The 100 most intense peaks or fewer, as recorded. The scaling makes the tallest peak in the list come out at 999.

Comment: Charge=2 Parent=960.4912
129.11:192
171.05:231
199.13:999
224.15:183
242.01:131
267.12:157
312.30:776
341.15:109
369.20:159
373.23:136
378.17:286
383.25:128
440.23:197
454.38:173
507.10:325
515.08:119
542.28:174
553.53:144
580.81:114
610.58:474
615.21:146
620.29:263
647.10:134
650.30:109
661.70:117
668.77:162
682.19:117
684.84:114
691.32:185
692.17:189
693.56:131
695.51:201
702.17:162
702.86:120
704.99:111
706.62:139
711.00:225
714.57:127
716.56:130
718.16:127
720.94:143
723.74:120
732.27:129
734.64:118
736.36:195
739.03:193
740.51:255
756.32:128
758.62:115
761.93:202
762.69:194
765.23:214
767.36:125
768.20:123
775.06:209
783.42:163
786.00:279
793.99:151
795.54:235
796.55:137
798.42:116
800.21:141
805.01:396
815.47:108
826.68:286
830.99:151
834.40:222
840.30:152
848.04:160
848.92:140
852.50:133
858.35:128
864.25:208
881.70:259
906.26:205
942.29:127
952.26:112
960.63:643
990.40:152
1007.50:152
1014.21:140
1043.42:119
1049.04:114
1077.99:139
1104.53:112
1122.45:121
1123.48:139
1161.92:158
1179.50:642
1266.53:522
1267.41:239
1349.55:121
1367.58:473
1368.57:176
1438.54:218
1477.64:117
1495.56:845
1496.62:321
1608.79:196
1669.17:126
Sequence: VVIIGATSGDTGSAAIEGC(+71.04)K
Certainty: 75%
Precursor neutral mass: 1918.968 Da
Fragment matches: 129.11 = y1-H2O | 171.05 = a2 | 199.13 = b2 | 312.30 = b3 | 378.17 = y3 | 454.38 = a5 | 507.10 = y4 | 620.29 = y5 | 691.32 = y6 | 798.42 = b9 | 805.01 = y17++ | 990.40 = y10-NH3 | 1007.50 = y10 | 1122.45 = y11 | 1179.50 = y12 | 1266.53 = y13 | 1267.41 = y13 iso1 | 1349.55 = y14-H2O | 1367.58 = y14 | 1368.57 = y14 iso1 | 1438.54 = y15 | 1477.64 = y16-H2O | 1495.56 = y16 | 1496.62 = y16 iso1 | 1608.79 = y17

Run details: Proteolysis was carried out with trypsin. MS/MS on Orbitrap Fusion, fragmentation by HCD. Fragments were measured at unit resolution, so match them within 0.5 m/z.